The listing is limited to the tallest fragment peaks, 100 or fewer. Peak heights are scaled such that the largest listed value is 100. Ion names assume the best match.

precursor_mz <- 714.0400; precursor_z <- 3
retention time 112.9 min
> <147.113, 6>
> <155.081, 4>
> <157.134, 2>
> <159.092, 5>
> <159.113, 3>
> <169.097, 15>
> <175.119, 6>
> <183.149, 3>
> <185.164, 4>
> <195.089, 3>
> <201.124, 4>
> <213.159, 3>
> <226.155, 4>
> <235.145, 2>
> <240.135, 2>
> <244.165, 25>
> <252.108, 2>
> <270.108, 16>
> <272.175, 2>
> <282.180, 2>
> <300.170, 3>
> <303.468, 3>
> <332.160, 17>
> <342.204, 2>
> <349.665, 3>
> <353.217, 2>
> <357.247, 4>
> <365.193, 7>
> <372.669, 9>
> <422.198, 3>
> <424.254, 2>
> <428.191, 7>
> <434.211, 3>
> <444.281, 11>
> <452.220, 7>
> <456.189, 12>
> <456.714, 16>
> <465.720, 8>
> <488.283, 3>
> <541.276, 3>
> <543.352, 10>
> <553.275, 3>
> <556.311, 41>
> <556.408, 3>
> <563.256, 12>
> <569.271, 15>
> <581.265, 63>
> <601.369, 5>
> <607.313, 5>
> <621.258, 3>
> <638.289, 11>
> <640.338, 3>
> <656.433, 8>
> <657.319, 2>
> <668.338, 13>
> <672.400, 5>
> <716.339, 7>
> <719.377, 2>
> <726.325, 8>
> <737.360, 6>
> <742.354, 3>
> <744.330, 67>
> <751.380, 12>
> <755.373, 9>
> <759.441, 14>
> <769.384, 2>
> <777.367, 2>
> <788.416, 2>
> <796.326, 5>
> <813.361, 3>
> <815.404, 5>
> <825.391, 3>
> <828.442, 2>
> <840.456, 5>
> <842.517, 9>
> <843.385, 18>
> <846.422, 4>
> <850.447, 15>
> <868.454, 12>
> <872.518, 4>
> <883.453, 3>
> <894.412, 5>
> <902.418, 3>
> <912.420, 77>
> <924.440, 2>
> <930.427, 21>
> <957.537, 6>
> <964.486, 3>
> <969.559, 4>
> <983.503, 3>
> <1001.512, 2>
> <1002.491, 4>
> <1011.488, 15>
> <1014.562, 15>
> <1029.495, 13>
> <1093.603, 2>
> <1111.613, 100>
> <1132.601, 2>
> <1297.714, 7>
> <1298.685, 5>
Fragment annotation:
| m/z | ion |
|---|---|
| 147.113 | y1 |
| 244.165 | y2 |
| 357.247 | y3 |
| 444.281 | y4 |
| 543.352 | y5 |
| 272.175 | y5++ |
| 656.433 | y6 |
| 842.517 | y7 |
| 957.537 | y8 |
| 1014.562 | y9 |
| 1111.613 | y10 |
| 556.311 | y10++ |
| 1297.714 | y12 |
| 195.089 | b2 |
| 252.108 | b3 |
| 365.193 | b4 |
| 452.220 | b5 |
| 581.265 | b6 |
| 744.330 | b7 |
| 372.669 | b7++ |
| 422.198 | b8++ |
| 930.427 | b9 |
| 465.720 | b9++ |
| 1029.495 | b10 |
| 226.155 | y2-H2O |
| 1093.603 | y10-H2O |
| 434.211 | b5-H2O |
| 563.256 | b6-H2O |
| 726.325 | b7-H2O |
| 825.391 | b8-H2O |
| 912.420 | b9-H2O |
| 456.714 | b9-H2O++ |
| 1011.488 | b10-H2O |
| 553.275 | a6 |
| 716.339 | a7 |
| 155.081 | internal-PG |
| 185.164 | internal-LV-CO |
| 201.124 | internal-LS |
| 213.159 | internal-LV |
| 270.108 | internal-PGD |
| 300.170 | internal-WL |
| 456.189 | internal-PGDW |
| 569.271 | internal-PGDWL |
| 668.338 | internal-PGDWLV |
| 159.092 | immonium W |
Top candidate: HGGLSEYVSVPGDWLVSLPK, 99%
PTMs: none | Molecular formula: C99H150N24O29 | Theoretical neutral mass: 2139.1001 Da | Matched intensity: 71% | Backbone bonds with an ion: 18 of 19 | Organism: Bacillus atrophaeus | Precursor neutral mass: 2139.098 Da | Residues whose order the peaks leave open: H1-G2

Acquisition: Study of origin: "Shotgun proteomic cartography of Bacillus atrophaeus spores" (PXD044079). Sample organism: Bacillus atrophaeus ATCC 9372. Proteolysis was carried out with trypsin. These spectra were measured on Q Exactive HF.